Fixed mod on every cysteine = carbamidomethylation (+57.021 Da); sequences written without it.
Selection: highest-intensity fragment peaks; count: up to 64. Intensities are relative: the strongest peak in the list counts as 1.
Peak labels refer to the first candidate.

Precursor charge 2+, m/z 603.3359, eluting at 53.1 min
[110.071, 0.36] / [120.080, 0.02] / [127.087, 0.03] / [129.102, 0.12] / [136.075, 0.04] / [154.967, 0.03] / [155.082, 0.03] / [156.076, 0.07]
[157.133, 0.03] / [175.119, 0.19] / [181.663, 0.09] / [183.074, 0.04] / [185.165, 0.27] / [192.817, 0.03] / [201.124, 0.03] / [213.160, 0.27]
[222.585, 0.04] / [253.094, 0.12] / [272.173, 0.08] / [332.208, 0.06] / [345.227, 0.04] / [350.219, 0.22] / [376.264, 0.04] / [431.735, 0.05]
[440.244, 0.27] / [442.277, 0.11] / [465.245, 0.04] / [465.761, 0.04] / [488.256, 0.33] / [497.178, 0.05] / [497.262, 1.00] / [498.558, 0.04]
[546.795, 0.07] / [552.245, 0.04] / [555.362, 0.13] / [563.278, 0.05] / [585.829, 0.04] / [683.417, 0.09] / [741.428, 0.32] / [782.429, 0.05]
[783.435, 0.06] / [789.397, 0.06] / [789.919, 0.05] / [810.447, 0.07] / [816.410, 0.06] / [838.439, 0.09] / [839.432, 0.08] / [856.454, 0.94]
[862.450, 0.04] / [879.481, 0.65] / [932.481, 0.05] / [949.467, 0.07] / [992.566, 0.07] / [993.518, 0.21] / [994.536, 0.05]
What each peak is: 175.119 -> y1 +R, 345.227 -> y3 +AV, 442.277 -> y4 +P, 555.362 -> y5 +L, 741.428 -> y7 +GE, 856.454 -> y8 +N[Deamidated], 993.518 -> y9 +H, 497.262 -> y9++, 546.795 -> y10++ +V, 213.160 -> b2 +LV, 350.219 -> b3 +H, 465.245 -> b4 +N[Deamidated], 932.481 -> b9, 838.439 -> y8-H2O, 839.432 -> y8-NH3, 488.256 -> y9-H2O++, 332.208 -> b3-H2O, 185.165 -> a2, 253.094 -> int. HN[Deamidated], 110.071 -> immonium H
Possible sequences:
  LVHN[Deamidated]GELPAVR, probability 99%
Modifications: deamidation on N4
Elemental formula: C53H88N16O16
Mass error: +0.7 ppm
Intensity explained: 65%
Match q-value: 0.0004
Source protein: Putative DNA-binding protein Rv0500A (Rv0500A, P9WKT7)
Location: 44-54
Organism: Mycobacterium tuberculosis

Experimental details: The sample derives from Mycobacterium tuberculosis H37Rv. The protease here was trypsin. The mass spectrometer used for acquisition was Orbitrap Eclipse.